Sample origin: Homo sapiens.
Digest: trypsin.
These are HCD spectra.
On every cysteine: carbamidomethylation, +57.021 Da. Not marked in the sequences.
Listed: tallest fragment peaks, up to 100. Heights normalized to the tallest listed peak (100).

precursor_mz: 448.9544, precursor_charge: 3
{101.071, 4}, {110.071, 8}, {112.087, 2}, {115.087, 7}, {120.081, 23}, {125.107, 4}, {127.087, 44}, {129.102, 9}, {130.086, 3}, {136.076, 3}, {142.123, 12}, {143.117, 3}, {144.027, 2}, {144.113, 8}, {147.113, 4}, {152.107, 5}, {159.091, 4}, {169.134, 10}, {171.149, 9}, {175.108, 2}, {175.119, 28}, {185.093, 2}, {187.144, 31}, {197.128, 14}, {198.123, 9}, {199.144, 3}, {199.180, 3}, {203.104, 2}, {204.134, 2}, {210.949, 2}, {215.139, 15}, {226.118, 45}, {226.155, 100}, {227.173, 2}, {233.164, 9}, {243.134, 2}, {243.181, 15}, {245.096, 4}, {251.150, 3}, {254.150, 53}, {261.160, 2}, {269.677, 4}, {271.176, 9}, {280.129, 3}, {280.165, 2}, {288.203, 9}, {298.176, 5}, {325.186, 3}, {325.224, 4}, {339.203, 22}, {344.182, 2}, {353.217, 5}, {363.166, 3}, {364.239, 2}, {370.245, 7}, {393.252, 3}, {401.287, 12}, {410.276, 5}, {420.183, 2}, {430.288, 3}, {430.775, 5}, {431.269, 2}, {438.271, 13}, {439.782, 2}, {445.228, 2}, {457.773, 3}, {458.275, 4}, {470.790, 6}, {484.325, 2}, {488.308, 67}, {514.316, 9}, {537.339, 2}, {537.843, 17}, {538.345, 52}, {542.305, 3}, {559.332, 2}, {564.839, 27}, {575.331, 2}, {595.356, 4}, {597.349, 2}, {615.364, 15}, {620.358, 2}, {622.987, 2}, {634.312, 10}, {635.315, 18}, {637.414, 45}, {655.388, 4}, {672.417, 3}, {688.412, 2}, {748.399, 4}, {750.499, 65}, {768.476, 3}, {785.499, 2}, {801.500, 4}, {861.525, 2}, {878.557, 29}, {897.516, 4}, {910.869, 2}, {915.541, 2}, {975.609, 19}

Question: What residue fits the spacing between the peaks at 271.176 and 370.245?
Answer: The step is 99.069; valine (V) has residue mass 99.068 and matches it.

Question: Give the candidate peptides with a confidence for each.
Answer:
  (+43.01)-KVVPQLVHILR (probable)
  K(+43.01)VVPQLVHILR (outside chance)
Too few site-determining ions to place the modification firmly.

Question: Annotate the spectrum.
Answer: Imm-Q = 101.071 | Imm-H = 110.071 | Imm-R-NH3 = 112.087 | b(2)-H2O++ = 127.087 | a(1) = 144.113 | int(VP-CO) = 169.134 | int(VV-CO) = 171.149 | y(1) = 175.119 | int(VP) = 197.128 | int(PQ-CO) = 198.123 | int(VV) = 199.144 | int(IL-CO) = 199.180 | int(PQ) = 226.118 | int(IL) = 227.173 | a(2) = 243.181 | int(HI) = 251.150 | b(2)-NH3 = 254.150 | y(4)++ = 269.677 | b(2) = 271.176 | y(2) = 288.203 | int(VPQ) = 325.186 | int(PQL) = 339.203 | b(3)-NH3 = 353.217 | b(3) = 370.245 | y(3) = 401.287 | y(7)-NH3++ = 431.269 | int(VPQL) = 438.271 | y(7)++ = 439.782 | y(8)++ = 488.308 | y(9)++ = 537.843 | y(4) = 538.345 | int(PQLVH) = 575.331 | b(5) = 595.356 | y(5) = 637.414 | int(PQLVHI) = 688.412 | y(6) = 750.499 | y(7)-NH3 = 861.525 | y(7) = 878.557 | y(8) = 975.609

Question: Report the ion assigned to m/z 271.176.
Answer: At m/z 271.176 the ion is b(2), which denotes the first 2 residues (KV), charge 1+.

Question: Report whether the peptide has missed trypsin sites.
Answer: No cut occurred after K1, so the count is 1.

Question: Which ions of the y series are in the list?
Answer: y1, y2, y3, y4, y5, y6, y7, y8 and y9.

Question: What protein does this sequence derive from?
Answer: AP-1 complex subunit gamma-like 2 (AP1G2, O75843), residues 215 to 225.